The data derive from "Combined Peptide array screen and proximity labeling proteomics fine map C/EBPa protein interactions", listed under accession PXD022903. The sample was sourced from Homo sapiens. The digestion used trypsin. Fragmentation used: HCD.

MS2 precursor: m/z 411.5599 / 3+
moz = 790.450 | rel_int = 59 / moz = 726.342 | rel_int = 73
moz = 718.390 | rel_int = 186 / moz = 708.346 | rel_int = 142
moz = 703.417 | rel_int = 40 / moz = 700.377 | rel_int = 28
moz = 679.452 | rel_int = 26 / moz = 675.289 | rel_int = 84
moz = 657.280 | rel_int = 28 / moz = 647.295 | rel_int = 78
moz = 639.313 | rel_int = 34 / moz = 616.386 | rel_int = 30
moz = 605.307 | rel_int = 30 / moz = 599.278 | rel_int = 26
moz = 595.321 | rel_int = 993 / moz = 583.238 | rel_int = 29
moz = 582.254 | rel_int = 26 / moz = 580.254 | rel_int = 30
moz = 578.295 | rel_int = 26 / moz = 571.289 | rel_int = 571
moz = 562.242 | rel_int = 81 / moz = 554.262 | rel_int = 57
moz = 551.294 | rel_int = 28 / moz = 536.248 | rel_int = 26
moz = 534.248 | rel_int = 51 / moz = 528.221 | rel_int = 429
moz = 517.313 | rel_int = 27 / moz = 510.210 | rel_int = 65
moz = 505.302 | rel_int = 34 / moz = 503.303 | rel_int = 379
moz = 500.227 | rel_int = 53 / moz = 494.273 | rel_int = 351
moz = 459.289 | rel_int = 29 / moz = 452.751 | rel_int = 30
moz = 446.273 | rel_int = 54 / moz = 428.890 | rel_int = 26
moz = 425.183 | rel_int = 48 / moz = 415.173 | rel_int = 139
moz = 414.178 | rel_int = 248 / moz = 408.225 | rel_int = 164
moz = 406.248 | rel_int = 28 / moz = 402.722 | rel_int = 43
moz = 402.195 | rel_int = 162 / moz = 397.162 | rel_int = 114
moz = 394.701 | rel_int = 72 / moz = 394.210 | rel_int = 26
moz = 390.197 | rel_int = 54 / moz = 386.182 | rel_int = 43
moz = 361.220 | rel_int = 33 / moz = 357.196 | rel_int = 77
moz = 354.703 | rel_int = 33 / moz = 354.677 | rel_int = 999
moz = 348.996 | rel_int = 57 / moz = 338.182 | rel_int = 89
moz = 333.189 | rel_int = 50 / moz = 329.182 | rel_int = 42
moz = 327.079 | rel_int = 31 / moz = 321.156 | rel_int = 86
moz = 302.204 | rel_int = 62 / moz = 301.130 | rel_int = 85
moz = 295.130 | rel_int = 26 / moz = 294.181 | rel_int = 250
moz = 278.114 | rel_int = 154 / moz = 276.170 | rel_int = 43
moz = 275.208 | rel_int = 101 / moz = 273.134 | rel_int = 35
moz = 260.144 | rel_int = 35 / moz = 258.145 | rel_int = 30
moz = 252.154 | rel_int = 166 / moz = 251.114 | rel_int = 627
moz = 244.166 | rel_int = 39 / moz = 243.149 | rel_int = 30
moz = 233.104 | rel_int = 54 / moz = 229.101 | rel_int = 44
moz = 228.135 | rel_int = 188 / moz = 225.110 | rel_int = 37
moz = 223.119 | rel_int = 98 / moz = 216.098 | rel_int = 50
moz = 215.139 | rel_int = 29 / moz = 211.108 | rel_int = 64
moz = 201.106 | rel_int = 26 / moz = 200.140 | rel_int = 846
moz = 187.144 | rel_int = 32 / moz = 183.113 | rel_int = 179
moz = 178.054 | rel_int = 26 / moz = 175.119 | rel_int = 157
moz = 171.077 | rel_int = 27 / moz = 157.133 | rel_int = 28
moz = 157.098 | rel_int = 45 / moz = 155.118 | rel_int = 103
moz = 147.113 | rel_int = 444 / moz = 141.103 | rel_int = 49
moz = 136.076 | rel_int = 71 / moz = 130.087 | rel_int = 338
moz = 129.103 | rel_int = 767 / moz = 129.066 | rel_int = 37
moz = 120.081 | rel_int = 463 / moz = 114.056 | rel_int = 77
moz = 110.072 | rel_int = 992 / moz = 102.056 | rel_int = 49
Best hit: NLTNSSIPMKK, 99%
Theoretical neutral mass: 1231.6595 Da; Error: -1.3 ppm; Share of listed intensity explained: 30%; Bonds covered: 9 of 10; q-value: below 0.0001; Protein match: Protein NPAT (NPAT, Q14207); Taxon: Homo sapiens; Measured neutral mass: 1231.658 Da; Residues the ladder does not order: N1-L2
Interpreted peaks: {"129.103": "y_1-H2O", "130.087": "y_1-NH3", "147.113": "y_1", "200.140": "a_2", "211.108": "b_2-NH3", "228.135": "b_2", "252.154": "y_4^2", "275.208": "y_2", "329.182": "b_3", "357.196": "int. PMK", "402.195": "int. NSSI", "406.248": "y_3", "452.751": "y_8^2", "494.273": "y_9-H2O^2", "503.303": "y_4", "599.278": "b_6-H2O", "616.386": "y_5", "703.417": "y_6", "790.450": "y_7"}